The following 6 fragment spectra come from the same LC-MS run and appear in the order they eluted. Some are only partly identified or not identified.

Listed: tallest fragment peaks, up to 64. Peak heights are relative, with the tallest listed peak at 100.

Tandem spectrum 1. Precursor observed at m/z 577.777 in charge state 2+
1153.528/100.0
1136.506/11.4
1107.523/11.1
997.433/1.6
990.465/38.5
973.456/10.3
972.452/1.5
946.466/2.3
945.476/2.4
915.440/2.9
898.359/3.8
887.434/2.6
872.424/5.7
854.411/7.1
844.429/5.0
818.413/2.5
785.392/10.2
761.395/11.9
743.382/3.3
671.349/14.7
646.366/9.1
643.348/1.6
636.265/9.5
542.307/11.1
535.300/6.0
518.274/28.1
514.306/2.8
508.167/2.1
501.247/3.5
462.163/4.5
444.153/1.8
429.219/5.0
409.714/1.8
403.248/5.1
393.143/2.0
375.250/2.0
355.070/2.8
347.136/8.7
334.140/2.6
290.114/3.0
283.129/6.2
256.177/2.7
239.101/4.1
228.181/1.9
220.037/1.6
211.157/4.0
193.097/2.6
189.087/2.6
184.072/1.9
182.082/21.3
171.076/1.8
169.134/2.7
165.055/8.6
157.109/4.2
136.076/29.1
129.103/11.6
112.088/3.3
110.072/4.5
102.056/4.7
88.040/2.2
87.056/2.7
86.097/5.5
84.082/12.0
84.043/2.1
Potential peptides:
1. RASNLENSTY (0.98)
Mods: none; Intensity explained: 26%; Bonds covered: 6 of 9; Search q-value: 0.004
Annotated peaks:
imm Y 136.08
y1 182.08
b6 671.35
b5 542.31
b7 785.39
b8-H2O 854.41
y2 283.13
b8 872.42
imm L/I 86.10
b4 429.22
a8 844.43
imm E 102.06
imm R-NH3 112.09
imm N 87.06
imm E-H2O 84.04

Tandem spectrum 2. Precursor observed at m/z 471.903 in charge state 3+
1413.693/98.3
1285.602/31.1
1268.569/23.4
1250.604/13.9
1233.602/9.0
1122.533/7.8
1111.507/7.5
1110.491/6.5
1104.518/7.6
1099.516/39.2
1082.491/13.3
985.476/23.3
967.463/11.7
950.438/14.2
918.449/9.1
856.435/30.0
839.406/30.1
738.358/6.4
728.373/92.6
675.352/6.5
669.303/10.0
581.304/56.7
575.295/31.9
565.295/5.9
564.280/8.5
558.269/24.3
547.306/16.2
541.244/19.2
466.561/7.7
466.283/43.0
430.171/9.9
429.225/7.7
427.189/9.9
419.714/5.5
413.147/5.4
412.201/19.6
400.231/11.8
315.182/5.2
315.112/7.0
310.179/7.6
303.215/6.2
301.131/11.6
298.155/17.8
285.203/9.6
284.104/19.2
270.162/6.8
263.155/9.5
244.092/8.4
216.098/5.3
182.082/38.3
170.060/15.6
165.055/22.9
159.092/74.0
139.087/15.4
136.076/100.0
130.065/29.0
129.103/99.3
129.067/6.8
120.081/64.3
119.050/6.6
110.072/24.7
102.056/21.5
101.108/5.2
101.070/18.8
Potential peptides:
1. KWNEQFDRKY (0.99)
Mods: none; Intensity explained: 70%; Bonds covered: 9 of 9; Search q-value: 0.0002
Annotated peaks:
imm Y 136.08
prec 1413.69
y5 728.37
imm W 159.09
imm F 120.08
y4 581.30
y3 466.28
y8 1099.52
y1 182.08
y9 1285.60
y6-NH3 839.41
y6 856.44
b4 558.27
y9-NH3 1268.57
y7 985.48
imm E 102.06
b3-NH3 412.20
b4-NH3 541.24
imm Q 101.07
b2-NH3 298.16
y8-NH3 1082.49
internal DRK 400.23
y7-H2O 967.46
internal WN 301.13
b5-NH3 669.30
internal WNE 430.17
internal RK 285.20
y4-NH3 564.28
internal NE 244.09
b3 429.23
b8 1104.52
y2 310.18
y6-H2O 2+ 419.71
internal NE-CO 216.10
b2 315.18
a1 101.11

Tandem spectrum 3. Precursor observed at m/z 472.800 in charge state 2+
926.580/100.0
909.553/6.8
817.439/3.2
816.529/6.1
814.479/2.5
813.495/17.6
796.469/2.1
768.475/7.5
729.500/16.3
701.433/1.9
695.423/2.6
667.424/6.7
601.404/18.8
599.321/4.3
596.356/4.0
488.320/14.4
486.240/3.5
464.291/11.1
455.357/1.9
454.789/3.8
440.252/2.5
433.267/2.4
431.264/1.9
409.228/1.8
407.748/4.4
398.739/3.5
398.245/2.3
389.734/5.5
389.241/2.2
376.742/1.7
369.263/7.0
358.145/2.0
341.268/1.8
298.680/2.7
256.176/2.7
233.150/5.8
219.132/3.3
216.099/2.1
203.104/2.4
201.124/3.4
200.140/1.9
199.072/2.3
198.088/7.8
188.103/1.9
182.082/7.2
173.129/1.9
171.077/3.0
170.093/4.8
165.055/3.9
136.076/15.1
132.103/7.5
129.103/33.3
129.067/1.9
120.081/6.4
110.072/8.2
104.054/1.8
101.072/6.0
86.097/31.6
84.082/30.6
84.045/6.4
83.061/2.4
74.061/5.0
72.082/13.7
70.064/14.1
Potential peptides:
1. QSKIRVTL (0.98)
Mods: none; Intensity explained: 45%; Bonds covered: 6 of 7; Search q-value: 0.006
Annotated peaks:
imm L/I 86.10
imm K-NH3 84.08
y5 601.40
b7 813.50
y6 729.50
y4 488.32
imm V 72.08
prec-NH3 2+ 464.29
b2-H2O 198.09
y1 132.10
internal IRV 369.26
imm Q-NH3 84.05
y7 816.53
a1 101.07
y2 233.15
imm T 74.06
b5-NH3 596.36
b7-NH3 2+ 398.74
b5-NH3 2+ 298.68
b6-NH3 695.42
b4-NH3 440.25
b2-NH3 199.07
b7-H2O 2+ 398.25
b7-NH3 796.47
b2 216.10
a2 188.10

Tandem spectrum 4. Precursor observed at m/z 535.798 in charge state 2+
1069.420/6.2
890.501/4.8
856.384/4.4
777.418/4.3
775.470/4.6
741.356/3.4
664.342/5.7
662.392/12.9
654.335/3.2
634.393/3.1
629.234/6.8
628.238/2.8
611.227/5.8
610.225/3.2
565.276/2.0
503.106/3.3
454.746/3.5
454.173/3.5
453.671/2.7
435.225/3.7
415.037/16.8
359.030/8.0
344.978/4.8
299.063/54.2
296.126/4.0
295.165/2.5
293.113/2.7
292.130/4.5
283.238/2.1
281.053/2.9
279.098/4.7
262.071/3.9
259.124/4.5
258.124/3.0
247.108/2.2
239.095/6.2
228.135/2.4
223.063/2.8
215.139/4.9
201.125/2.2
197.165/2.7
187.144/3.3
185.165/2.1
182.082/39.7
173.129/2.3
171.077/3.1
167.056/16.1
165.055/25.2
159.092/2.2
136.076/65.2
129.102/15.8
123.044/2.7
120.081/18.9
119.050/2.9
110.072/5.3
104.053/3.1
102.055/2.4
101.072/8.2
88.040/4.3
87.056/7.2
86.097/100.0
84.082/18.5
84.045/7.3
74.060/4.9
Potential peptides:
1. KVLTGYLNY (0.50)
2. anything else (0.50)
Annotated peaks:
imm L/I 86.10
imm Y 136.08
y1 182.08
imm K-NH3 84.08
b6 662.39
imm N 87.06
imm T 74.06
y2-NH3 279.10
b7 775.47
y2 296.13
internal LTGY 435.23
a6 634.39

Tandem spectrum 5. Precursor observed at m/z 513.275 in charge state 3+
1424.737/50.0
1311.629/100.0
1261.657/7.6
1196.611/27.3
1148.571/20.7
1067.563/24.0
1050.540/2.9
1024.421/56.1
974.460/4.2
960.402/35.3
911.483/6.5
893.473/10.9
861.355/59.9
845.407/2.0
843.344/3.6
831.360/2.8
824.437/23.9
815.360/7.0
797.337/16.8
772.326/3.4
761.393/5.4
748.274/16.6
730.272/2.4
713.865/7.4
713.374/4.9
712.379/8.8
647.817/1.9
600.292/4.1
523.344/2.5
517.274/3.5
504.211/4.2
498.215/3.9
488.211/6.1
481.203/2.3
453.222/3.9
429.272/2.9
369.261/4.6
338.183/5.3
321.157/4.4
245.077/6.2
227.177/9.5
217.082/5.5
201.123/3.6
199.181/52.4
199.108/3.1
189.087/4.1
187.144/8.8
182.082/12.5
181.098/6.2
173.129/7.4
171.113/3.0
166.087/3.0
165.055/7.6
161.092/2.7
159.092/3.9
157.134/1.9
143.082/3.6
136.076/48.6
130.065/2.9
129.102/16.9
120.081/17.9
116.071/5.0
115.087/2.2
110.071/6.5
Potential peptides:
1. LLDESRPLFERY (0.95)
Mods: none; Intensity explained: 50%; Bonds covered: 7 of 11; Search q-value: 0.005
Annotated peaks:
y10 1311.63
a2 199.18
y11 1424.74
imm Y 136.08
y9 1196.61
y8 1067.56
y6 824.44
imm F 120.08
y1 182.08
b2 227.18
internal DE 245.08
internal DESR 488.21
internal ES 217.08
y2 338.18
y2-NH3 321.16
internal ES-CO 189.09
y8-NH3 1050.54
y10-NH3 2+ 647.82

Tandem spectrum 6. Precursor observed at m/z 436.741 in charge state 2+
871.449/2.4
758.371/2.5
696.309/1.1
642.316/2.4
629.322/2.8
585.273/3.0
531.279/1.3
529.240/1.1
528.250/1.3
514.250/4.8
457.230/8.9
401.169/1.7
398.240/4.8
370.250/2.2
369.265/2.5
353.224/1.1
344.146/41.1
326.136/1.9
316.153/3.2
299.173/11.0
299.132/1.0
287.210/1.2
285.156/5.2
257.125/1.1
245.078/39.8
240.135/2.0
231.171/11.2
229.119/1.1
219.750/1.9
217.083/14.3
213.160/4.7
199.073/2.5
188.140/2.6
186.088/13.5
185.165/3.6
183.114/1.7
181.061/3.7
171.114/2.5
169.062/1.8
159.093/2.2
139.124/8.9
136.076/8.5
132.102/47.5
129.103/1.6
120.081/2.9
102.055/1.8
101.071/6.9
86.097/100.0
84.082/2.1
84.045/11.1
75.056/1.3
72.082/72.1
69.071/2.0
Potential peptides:
1. DEVIGQVL (0.90)
Mods: none; Intensity explained: 84%; Bonds covered: 6 of 7; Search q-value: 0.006
Annotated peaks:
imm L/I 86.10
imm V 72.08
y1 132.10
b3 344.15
b2 245.08
a2 217.08
internal GQ 186.09
y2 231.17
imm E-H2O 84.05
internal IGQ 299.17
b4 457.23
imm Q 101.07
internal GQV 285.16
y4-H2O 398.24
b5 514.25
y2-H2O 213.16
a3 316.15
internal IG 171.11
b6 642.32
b3-H2O 326.14
imm E 102.06
internal EV 229.12

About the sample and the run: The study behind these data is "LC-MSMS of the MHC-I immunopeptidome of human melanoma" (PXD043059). The sample was prepared from Homo sapiens. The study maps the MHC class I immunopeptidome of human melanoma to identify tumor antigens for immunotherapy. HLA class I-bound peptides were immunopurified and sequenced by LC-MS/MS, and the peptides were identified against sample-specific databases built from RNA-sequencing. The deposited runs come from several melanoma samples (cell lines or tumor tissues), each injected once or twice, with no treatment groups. Conditions of this sample: extract: MHC class I immunoprecipitated peptides. These are peptides measured without any protease digest. MS used: orbitrap.